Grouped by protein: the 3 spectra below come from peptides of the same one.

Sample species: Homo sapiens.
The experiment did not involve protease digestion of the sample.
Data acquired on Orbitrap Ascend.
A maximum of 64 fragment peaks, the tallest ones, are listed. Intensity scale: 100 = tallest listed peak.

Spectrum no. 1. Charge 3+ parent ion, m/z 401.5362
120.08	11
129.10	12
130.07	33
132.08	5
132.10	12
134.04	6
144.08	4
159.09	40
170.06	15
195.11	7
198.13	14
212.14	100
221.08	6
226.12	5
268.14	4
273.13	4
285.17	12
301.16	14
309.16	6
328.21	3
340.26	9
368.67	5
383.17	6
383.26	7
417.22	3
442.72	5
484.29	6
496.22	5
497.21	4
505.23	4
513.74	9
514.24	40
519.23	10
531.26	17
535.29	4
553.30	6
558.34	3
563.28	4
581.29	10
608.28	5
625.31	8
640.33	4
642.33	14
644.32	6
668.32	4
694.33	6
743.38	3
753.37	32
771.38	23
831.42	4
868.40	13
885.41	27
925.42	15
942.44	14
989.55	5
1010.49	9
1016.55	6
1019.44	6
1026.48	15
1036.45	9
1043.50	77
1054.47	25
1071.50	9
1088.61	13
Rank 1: RQDNKENWL (99%)
Peak labels: 132.10 is y1, 285.17 is b2, 514.24 is b4, 642.33 is b5, 771.38 is b6, 885.41 is b7, 1071.50 is b8, 268.14 is b2-NH3, 383.17 is b3-NH3, 496.22 is b4-H2O, 497.21 is b4-NH3, 625.31 is b5-NH3, 753.37 is b6-H2O, 868.40 is b7-NH3, 1054.47 is b8-NH3, 743.38 is a6, 1043.50 is a8, 159.09 is Imm-W

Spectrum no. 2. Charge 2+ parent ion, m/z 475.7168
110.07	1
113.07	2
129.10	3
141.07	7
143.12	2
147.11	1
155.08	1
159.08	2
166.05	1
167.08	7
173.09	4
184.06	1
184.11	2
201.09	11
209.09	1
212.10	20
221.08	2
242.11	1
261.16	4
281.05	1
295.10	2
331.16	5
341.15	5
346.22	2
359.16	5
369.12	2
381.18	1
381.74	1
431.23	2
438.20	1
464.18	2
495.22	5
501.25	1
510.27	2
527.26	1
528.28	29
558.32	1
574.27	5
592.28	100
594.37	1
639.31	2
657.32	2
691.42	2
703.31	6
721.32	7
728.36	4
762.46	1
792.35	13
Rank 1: GTAEPGGSM[+15.9949]K (99%)
Peak labels: 147.11 is y1, 381.18 is y3, 438.20 is y4, 495.22 is y5, 592.28 is y6, 721.32 is y7, 792.35 is y8, 159.08 is b2, 359.16 is b4, 129.10 is y1-H2O, 431.23 is y5-CH4SO, 528.28 is y6-CH4SO, 574.27 is y6-H2O, 657.32 is y7-CH4SO, 703.31 is y7-H2O, 728.36 is y8-CH4SO, 141.07 is b2-H2O, 212.10 is b3-H2O, 341.15 is b4-H2O, 331.16 is a4, 155.08 is int. PG, 173.09 is int. TA, 201.09 is int. AE

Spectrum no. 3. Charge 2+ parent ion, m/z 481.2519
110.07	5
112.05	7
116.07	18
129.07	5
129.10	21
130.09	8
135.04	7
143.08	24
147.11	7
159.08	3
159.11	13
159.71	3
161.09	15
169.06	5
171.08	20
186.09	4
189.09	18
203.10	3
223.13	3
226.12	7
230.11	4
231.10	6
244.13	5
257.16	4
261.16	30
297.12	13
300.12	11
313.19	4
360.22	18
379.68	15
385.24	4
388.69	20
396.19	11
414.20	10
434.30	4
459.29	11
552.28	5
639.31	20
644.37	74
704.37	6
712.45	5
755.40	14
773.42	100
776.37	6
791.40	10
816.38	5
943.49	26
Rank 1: STEGQVVNK (99%)
Peak labels: 147.11 is y1, 261.16 is y2, 360.22 is y3, 459.29 is y4, 644.37 is y6, 773.42 is y7, 189.09 is b2, 129.10 is y1-H2O, 130.09 is y1-NH3, 244.13 is y2-NH3, 755.40 is y7-H2O, 171.08 is b2-H2O, 300.12 is b3-H2O, 161.09 is a2, 186.09 is int. GQ, 203.10 is int. TE-CO, 231.10 is int. TE, 313.19 is int. VVN, 414.20 is int. EGQV

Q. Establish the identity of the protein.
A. Smoothelin (SMTN, P53814).

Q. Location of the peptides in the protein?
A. RQDNKENWL (58-66), STEGQVVNK (256-264), GTAEPGGSMK (449-458).

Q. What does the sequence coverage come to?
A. The protein has 917 residues and they cover 28 of them (3%).